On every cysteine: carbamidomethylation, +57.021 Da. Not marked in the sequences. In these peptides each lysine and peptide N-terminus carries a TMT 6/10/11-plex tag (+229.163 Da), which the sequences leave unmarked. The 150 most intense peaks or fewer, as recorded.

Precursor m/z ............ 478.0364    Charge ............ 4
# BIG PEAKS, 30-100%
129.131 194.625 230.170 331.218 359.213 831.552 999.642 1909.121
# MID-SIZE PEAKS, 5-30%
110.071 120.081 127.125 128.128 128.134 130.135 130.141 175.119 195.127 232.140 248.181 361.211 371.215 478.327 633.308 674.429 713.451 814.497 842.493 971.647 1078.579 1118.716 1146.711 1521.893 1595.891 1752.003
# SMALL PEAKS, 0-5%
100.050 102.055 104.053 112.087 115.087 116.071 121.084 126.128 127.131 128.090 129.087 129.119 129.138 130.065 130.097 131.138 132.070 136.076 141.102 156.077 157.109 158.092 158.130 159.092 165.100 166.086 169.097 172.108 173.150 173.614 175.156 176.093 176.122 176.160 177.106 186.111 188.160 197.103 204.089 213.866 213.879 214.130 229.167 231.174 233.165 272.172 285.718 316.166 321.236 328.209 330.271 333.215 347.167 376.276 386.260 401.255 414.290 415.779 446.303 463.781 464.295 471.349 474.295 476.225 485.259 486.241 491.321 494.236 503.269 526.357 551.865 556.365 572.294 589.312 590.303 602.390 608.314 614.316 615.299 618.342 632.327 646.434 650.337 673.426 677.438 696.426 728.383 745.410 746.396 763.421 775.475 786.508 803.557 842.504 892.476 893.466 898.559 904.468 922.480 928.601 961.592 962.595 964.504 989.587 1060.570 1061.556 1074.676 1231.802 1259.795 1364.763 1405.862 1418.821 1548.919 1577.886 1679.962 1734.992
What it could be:
1. MLKPAFIFDGRR (0.99)
PTMs: only the fixed ones
Molecular formula: C83[13C]8H147N21[15N]2O19S
Calculated monoisotopic mass: 1908.1173 Da
Explained intensity: 72%
Bonds covered: 11 of 11
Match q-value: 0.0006
From protein: UDP-glucose 6-dehydrogenase (UGDH, O60701)
Organism: Homo sapiens
Neutral mass: 1908.116 Da
Annotated peaks:
* 104.05 = M immonium
* 112.09 = R-NH3 immonium
* 120.08 = F immonium
* 121.08 = F immonium 13C
* 126.13 = reporter
* 127.13 = reporter
* 127.13 = reporter
* 128.13 = reporter
* 128.13 = reporter
* 129.13 = reporter
* 129.14 = reporter
* 130.14 = reporter
* 130.14 = reporter
* 131.14 = reporter
* 141.10 = internal PA-CO
* 157.11 = y1-H2O
* 158.09 = y1-NH3
* 169.10 = internal PA
* 175.12 = y1
* 176.12 = y1 13C
* 186.11 = y3-NH3^2+
* 194.63 = y3^2+
* 195.13 = y3^2+ 13C
* 214.13 = internal GR
* 230.17 = tag ion
* 231.17 = tag ion 13C
* 316.17 = internal PAF
* 331.22 = y2
* 333.22 = a1
* 361.21 = b1
* 371.22 = y3-NH3
* 446.30 = a2
* 471.35 = internal LK
* 474.30 = b2
* 476.23 = internal FDGR
* 485.26 = y4-H2O
* 486.24 = y4-NH3
* 491.32 = b5-H2O^2+
* 503.27 = y4
* 526.36 = internal KPA
* 632.33 = y5-H2O
* 633.31 = y5-NH3
* 650.34 = y5
* 673.43 = internal KPAF
* 745.41 = y6-H2O
* 746.40 = y6-NH3
* 763.42 = y6
* 803.56 = a3
* 831.55 = b3
* 892.48 = y7-H2O
* 893.47 = y7-NH3
* 928.60 = b4
* 964.50 = y8-NH3
* 971.65 = a5
* 999.64 = b5
* 1060.57 = y9-H2O
* 1061.56 = y9-NH3
* 1078.58 = y9
* 1118.72 = a6
* 1146.71 = b6
* 1231.80 = a7
* 1259.80 = b7
* 1418.82 = y10-NH3
* 1521.89 = b9
* 1548.92 = y11
* 1909.12 = parent

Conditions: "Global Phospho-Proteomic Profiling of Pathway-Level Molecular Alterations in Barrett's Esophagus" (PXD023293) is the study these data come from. The biological source of the sample is Homo sapiens. The sample: material: esophageal biopsy; multiplexed: Barrett's esophagus, paired adjacent normal and non-Barrett's control biopsies. Digestion enzyme: trypsin. Mass spectrometer used: Q Exactive HF-X. Charge deconvolution was applied to those fragments whose charge was readable.